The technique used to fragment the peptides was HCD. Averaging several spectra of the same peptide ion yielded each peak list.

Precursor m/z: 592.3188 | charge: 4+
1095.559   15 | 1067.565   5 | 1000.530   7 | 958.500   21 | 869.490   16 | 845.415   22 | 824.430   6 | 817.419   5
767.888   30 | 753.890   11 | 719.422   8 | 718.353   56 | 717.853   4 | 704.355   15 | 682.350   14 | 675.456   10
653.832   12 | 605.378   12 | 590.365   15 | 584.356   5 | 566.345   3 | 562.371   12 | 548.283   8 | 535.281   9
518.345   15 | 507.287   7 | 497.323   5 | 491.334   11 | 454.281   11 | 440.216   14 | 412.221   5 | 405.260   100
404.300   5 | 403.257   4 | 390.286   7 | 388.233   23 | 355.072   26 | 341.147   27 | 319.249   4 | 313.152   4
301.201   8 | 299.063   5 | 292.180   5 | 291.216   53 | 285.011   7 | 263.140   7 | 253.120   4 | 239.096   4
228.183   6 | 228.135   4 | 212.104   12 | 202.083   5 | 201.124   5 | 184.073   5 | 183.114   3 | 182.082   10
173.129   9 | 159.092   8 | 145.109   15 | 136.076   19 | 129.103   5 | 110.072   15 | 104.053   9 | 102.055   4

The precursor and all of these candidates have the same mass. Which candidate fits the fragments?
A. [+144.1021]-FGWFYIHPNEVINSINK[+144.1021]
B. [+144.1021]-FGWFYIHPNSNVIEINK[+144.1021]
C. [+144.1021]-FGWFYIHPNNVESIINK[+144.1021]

The answer is A. Match counts for b and y ions: 16 for A, 11 for B and 11 for C.

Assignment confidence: 99%
Peak assignments: Imm-E at 102.06; Imm-H at 110.07; Imm-Y at 136.08; intact tag at 145.11; Imm-W at 159.09; internal SI-CO at 173.13; internal SI-H2O at 183.11; internal NS-H2O at 184.07; internal SI at 201.12; internal NS at 202.08; internal PN at 212.10; internal IN at 228.14; y1 at 291.22; b1 at 292.18; internal PNE at 341.15; y2-NH3 at 388.23; y2 at 405.26; internal PNEV at 440.22; a3 at 507.29; y3 at 518.35; b3 at 535.28; b7^2+ at 548.28; y4 at 605.38; b9^2+ at 653.83; b4 at 682.35; b10^2+ at 718.35; y5 at 719.42; b11^2+ at 767.89; a5 at 817.42; b12^2+ at 824.43; b5 at 845.42; b6 at 958.50; y15-H2O^2+ at 1000.53; a7 at 1067.57; b7 at 1095.56